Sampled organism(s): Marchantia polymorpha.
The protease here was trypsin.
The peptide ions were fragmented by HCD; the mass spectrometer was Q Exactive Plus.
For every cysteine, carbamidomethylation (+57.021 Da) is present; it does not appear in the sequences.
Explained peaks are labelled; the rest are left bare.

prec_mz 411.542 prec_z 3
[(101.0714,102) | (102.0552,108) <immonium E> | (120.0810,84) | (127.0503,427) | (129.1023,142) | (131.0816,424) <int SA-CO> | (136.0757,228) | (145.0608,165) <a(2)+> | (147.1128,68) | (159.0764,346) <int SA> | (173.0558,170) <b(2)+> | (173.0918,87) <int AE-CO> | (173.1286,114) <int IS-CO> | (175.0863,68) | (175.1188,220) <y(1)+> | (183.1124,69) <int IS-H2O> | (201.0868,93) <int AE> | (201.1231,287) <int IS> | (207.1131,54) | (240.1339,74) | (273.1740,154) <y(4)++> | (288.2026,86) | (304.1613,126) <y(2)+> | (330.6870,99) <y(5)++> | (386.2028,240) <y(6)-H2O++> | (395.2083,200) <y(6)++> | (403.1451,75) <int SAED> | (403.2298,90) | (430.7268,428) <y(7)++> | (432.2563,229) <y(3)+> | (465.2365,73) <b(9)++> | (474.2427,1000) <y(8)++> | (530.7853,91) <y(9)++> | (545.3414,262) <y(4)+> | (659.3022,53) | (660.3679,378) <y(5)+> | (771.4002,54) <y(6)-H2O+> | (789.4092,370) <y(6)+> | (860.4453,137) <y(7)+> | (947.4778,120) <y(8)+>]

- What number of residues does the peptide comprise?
  11 residues in total.

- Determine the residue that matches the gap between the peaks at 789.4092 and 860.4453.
  They sit 71.0361 apart, and that matches alanine (A) (residue mass 71.0371).

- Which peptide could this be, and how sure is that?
  GDISAEDLKER - confident, 99%

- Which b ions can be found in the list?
  b2 and b9.

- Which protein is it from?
  STI1 domain-containing protein (AXG93_2953s1090, A0A176WLB3), residues 667 to 677.

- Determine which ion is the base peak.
  It is y(8)++ at m/z 474.2427: the last 8 residues (SAEDLKER), charge 2+.